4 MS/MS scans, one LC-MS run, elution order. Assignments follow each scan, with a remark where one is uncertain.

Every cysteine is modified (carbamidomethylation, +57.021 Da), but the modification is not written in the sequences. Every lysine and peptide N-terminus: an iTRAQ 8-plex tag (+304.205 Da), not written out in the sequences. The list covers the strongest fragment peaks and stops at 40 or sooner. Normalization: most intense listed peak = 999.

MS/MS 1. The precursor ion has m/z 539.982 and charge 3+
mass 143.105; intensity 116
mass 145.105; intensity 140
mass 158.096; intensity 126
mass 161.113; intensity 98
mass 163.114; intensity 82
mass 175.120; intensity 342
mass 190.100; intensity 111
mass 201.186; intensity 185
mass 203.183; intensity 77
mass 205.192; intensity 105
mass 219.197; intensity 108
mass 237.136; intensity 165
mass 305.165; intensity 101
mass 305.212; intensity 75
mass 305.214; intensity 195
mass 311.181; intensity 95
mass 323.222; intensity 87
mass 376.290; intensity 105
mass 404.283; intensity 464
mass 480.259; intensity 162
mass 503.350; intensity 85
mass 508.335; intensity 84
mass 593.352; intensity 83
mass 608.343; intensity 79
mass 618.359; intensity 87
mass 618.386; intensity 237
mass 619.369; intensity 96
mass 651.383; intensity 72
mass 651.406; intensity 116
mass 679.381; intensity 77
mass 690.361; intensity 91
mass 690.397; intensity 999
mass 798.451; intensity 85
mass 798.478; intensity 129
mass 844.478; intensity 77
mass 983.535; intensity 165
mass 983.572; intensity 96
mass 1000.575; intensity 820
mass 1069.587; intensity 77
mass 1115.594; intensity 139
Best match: no peptide assigned

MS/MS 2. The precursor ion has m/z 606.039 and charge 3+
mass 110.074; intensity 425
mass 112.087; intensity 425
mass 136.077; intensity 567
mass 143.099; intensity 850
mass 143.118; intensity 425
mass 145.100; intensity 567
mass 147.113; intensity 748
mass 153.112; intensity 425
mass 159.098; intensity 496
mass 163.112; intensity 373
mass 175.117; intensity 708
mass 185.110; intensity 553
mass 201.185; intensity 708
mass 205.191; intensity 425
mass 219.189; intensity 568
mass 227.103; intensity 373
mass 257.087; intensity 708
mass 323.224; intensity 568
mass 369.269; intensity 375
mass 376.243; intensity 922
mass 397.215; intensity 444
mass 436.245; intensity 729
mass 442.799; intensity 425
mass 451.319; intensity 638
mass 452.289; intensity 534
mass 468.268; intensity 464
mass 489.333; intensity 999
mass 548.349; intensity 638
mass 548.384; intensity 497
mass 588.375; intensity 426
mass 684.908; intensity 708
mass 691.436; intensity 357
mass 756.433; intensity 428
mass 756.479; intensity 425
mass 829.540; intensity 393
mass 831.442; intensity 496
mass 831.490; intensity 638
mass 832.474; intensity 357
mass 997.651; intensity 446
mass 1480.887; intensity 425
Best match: ALVQLRPGELLFR
Confidence in the match: 0.55
Other possibilities: none in contention
What each peak is:
mass 110.074; intensity 425; label unassigned
mass 112.087; intensity 425; label immonium R-NH3
mass 136.077; intensity 567; label unassigned
mass 143.099; intensity 850; label unassigned
mass 143.118; intensity 425; label unassigned
mass 145.100; intensity 567; label unassigned
mass 147.113; intensity 748; label unassigned
mass 153.112; intensity 425; label unassigned
mass 159.098; intensity 496; label unassigned
mass 163.112; intensity 373; label unassigned
mass 175.117; intensity 708; label y1
mass 185.110; intensity 553; label unassigned
mass 201.185; intensity 708; label unassigned
mass 205.191; intensity 425; label unassigned
mass 219.189; intensity 568; label unassigned
mass 227.103; intensity 373; label unassigned
mass 257.087; intensity 708; label unassigned
mass 323.224; intensity 568; label unassigned
mass 369.269; intensity 375; label unassigned
mass 376.243; intensity 922; label b1
mass 397.215; intensity 444; label unassigned
mass 436.245; intensity 729; label unassigned
mass 442.799; intensity 425; label unassigned
mass 451.319; intensity 638; label unassigned
mass 452.289; intensity 534; label unassigned
mass 468.268; intensity 464; label unassigned
mass 489.333; intensity 999; label b2
mass 548.349; intensity 638; label y4
mass 548.384; intensity 497; label unassigned
mass 588.375; intensity 426; label unassigned
mass 684.908; intensity 708; label unassigned
mass 691.436; intensity 357; label b10(2+)
mass 756.433; intensity 428; label unassigned
mass 756.479; intensity 425; label unassigned
mass 829.540; intensity 393; label b5
mass 831.442; intensity 496; label unassigned
mass 831.490; intensity 638; label unassigned
mass 832.474; intensity 357; label unassigned
mass 997.651; intensity 446; label unassigned
mass 1480.887; intensity 425; label unassigned

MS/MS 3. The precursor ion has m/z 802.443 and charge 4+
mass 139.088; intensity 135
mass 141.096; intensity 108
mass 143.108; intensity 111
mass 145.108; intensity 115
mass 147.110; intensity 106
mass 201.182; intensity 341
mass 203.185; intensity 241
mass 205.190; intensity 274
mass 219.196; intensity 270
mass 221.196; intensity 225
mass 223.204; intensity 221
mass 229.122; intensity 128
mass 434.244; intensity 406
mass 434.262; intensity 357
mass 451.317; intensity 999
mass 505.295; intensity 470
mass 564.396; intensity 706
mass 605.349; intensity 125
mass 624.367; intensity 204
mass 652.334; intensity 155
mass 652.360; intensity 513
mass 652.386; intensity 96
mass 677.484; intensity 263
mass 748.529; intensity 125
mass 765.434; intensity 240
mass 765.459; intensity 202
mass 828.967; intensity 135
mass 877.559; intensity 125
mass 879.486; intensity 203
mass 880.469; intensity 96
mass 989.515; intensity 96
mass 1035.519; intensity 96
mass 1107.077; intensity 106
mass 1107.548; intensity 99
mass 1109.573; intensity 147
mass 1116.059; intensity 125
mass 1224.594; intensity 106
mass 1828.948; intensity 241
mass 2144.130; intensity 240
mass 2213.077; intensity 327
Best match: EAFLNTEDKGDSLDSVEALIK
Confidence in the match: 0.99
Other possibilities: none in contention
Elemental formula: C120[13C]21H232N33[15N]3O47
Cleavages seen: 16 of 20
What each peak is:
mass 139.088; intensity 135; label unassigned
mass 141.096; intensity 108; label unassigned
mass 143.108; intensity 111; label unassigned
mass 145.108; intensity 115; label unassigned
mass 147.110; intensity 106; label unassigned
mass 201.182; intensity 341; label unassigned
mass 203.185; intensity 241; label unassigned
mass 205.190; intensity 274; label unassigned
mass 219.196; intensity 270; label unassigned
mass 221.196; intensity 225; label unassigned
mass 223.204; intensity 221; label unassigned
mass 229.122; intensity 128; label unassigned
mass 434.244; intensity 406; label unassigned
mass 434.262; intensity 357; label b1
mass 451.317; intensity 999; label y1
mass 505.295; intensity 470; label b2
mass 564.396; intensity 706; label y2
mass 605.349; intensity 125; label unassigned
mass 624.367; intensity 204; label a3
mass 652.334; intensity 155; label unassigned
mass 652.360; intensity 513; label b3
mass 652.386; intensity 96; label unassigned
mass 677.484; intensity 263; label y3
mass 748.529; intensity 125; label y4
mass 765.434; intensity 240; label b4
mass 765.459; intensity 202; label unassigned
mass 828.967; intensity 135; label b9(2+)
mass 877.559; intensity 125; label y5
mass 879.486; intensity 203; label b5
mass 880.469; intensity 96; label unassigned
mass 989.515; intensity 96; label unassigned
mass 1035.519; intensity 96; label unassigned
mass 1107.077; intensity 106; label b15-H2O(2+)
mass 1107.548; intensity 99; label b15-NH3(2+)
mass 1109.573; intensity 147; label b7
mass 1116.059; intensity 125; label b15(2+)
mass 1224.594; intensity 106; label b8
mass 1828.948; intensity 241; label b11
mass 2144.130; intensity 240; label b14
mass 2213.077; intensity 327; label b15-H2O

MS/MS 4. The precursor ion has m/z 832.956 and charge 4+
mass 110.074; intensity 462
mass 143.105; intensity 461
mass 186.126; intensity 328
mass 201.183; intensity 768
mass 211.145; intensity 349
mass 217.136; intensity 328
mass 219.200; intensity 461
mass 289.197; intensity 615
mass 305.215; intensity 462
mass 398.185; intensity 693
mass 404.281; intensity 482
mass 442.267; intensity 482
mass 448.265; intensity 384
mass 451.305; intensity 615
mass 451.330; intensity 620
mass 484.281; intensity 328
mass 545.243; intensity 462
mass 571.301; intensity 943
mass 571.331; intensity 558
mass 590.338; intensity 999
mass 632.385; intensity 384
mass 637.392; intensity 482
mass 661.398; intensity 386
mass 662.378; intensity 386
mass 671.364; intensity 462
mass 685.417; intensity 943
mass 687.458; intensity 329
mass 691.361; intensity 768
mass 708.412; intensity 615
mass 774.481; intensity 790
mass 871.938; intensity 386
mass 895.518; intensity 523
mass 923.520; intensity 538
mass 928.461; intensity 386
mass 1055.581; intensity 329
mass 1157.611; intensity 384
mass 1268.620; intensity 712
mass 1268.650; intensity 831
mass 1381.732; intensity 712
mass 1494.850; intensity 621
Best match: HEPVGVCGQIIPWNFPLLMQAWK
Confidence in the match: 0.60
Other possibilities: none in contention
What each peak is:
mass 110.074; intensity 462; label immonium H
mass 143.105; intensity 461; label unassigned
mass 186.126; intensity 328; label unassigned
mass 201.183; intensity 768; label unassigned
mass 211.145; intensity 349; label unassigned
mass 217.136; intensity 328; label unassigned
mass 219.200; intensity 461; label unassigned
mass 289.197; intensity 615; label unassigned
mass 305.215; intensity 462; label unassigned
mass 398.185; intensity 693; label unassigned
mass 404.281; intensity 482; label unassigned
mass 442.267; intensity 482; label b1
mass 448.265; intensity 384; label unassigned
mass 451.305; intensity 615; label unassigned
mass 451.330; intensity 620; label unassigned
mass 484.281; intensity 328; label unassigned
mass 545.243; intensity 462; label unassigned
mass 571.301; intensity 943; label unassigned
mass 571.331; intensity 558; label unassigned
mass 590.338; intensity 999; label unassigned
mass 632.385; intensity 384; label unassigned
mass 637.392; intensity 482; label y2
mass 661.398; intensity 386; label unassigned
mass 662.378; intensity 386; label unassigned
mass 671.364; intensity 462; label unassigned
mass 685.417; intensity 943; label unassigned
mass 687.458; intensity 329; label unassigned
mass 691.361; intensity 768; label b10(2+)
mass 708.412; intensity 615; label unassigned
mass 774.481; intensity 790; label unassigned
mass 871.938; intensity 386; label unassigned
mass 895.518; intensity 523; label unassigned
mass 923.520; intensity 538; label b6
mass 928.461; intensity 386; label unassigned
mass 1055.581; intensity 329; label unassigned
mass 1157.611; intensity 384; label unassigned
mass 1268.620; intensity 712; label unassigned
mass 1268.650; intensity 831; label b9
mass 1381.732; intensity 712; label b10
mass 1494.850; intensity 621; label unassigned

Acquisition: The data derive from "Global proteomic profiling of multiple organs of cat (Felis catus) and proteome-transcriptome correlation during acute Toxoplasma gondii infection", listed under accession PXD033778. The sample was prepared from Felis catus. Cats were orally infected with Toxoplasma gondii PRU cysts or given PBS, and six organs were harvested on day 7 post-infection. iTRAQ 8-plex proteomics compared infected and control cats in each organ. Conditions of this sample: time: 7 days post-infection. Cleaved with trypsin. Spectra from TripleTOF 5600.